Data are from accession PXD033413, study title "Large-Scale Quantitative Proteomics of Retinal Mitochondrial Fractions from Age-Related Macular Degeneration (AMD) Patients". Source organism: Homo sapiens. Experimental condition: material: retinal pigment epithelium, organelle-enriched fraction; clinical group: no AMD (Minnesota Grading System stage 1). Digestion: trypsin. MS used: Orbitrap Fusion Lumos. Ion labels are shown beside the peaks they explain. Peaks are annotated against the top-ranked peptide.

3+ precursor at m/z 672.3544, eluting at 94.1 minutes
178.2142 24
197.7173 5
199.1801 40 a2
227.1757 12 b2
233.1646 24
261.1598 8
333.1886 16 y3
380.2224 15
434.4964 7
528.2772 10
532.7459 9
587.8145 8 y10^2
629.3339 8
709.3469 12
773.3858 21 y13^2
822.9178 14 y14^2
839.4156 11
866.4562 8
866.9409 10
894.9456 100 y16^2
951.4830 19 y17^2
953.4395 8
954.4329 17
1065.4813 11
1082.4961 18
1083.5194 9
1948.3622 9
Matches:
- LLGSVQQDLERSLQDASR (good)
Modifications: none; Monoisotopic mass: 2014.0443 Da; Cleavages seen: 6 of 17; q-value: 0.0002; Protein match: Pre-B-cell leukemia transcription factor-interacting protein 1 (PBXIP1, Q96AQ6); Position in protein: 404-421; Taxon: Homo sapiens; Precursor neutral mass: 2014.041 Da